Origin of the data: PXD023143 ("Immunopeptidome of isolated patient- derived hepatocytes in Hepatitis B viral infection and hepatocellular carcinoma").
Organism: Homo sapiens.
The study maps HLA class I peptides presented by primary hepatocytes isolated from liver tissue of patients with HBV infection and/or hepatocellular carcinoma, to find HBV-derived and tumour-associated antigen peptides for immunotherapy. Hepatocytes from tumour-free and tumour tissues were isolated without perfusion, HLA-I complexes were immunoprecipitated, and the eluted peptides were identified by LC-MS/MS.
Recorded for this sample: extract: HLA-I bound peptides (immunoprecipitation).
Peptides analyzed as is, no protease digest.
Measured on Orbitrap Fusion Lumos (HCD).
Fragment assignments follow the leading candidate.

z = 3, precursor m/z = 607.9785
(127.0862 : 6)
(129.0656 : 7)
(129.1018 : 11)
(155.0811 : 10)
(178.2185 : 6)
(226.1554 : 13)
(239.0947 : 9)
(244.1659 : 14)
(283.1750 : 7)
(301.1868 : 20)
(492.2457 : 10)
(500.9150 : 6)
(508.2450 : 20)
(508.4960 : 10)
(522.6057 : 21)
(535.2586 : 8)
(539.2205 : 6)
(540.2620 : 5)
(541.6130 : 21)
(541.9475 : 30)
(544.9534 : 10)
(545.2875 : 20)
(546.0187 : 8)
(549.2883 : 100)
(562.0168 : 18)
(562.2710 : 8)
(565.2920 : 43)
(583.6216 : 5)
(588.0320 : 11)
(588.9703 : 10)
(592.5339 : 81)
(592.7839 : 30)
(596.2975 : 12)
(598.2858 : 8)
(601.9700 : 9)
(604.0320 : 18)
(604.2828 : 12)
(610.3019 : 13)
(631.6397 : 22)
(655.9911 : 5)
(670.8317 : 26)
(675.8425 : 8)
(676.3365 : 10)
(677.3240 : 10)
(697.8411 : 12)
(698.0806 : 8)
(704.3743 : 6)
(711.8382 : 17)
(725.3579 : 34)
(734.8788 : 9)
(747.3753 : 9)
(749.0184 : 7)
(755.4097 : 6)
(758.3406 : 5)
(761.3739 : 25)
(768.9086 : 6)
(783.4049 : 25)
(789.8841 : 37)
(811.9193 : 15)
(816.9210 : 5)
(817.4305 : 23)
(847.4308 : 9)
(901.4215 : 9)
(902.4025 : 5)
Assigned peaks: 244.1659: y2 | 301.1868: y3 | 783.4049: y17^2 | 811.9193: y18^2 | 541.6130: y18^3 | 847.4308: y19^2 | 565.2920: y19^3 | 588.9703: y20^3 | 129.0656: b2 | 711.8382: b17^2 | 761.3739: b18^2 | 789.8841: b19^2 | 129.1018: y1-H2O | 226.1554: y2-H2O | 283.1750: y3-H2O | 601.9700: prec-H2O^3 | 541.9475: y18^3 isotope
Match: GAAGEPGPHGPPGVPGSVGPK [highly likely, 90%]
Molecular formula: C80H124N24O25; Theoretical neutral mass: 1820.9169 Da; Backbone bonds with an ion: 7 of 20; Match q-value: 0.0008; Protein: Collagen alpha-1(XVII) chain (COL17A1, Q9UMD9); Taxon: Homo sapiens